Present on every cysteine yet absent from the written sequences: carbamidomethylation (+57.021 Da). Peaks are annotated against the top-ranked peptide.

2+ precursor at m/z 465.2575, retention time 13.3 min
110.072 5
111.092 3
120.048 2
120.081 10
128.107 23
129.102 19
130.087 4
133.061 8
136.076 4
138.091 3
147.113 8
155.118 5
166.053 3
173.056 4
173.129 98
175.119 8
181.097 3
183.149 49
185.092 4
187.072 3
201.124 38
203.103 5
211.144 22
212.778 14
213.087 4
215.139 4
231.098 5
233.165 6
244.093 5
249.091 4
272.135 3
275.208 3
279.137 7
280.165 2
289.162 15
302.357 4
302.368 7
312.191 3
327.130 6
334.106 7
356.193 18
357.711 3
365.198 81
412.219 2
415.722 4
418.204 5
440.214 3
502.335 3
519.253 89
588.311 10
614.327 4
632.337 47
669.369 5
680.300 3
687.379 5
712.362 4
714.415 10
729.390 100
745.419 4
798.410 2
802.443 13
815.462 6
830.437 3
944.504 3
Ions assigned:
mz,ion
175.12,y1
289.16,y2
418.20,y3
519.25,y4
632.34,y5
729.39,y6
365.20,y6++
830.44,y7
415.72,y7++
201.12,b2
272.14,y2-NH3
614.33,y5-H2O
712.36,y6-NH3
356.19,y6-H2O++
280.17,b3-H2O
173.13,a2
183.15,int PL-CO
203.10,int TE-CO
211.14,int PL
213.09,int TE-H2O
215.14,int LT
231.10,int TE
244.09,int EN
312.19,int TPL
Best hit: VTPLTENR
Probability correct: 99%
Runners-up: none found
Formula: C39H68N12O14 | Monoisotopic mass: 928.4978 Da | Precursor error: +2.9 ppm | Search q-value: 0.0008 | Neutral mass: 928.500 Da | Stretches of unproven order: none

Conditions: Organism of origin: Legionella pneumophila. Proteins were subjected to digestion with trypsin. Fragmentation by HCD; spectra measured on Q Exactive.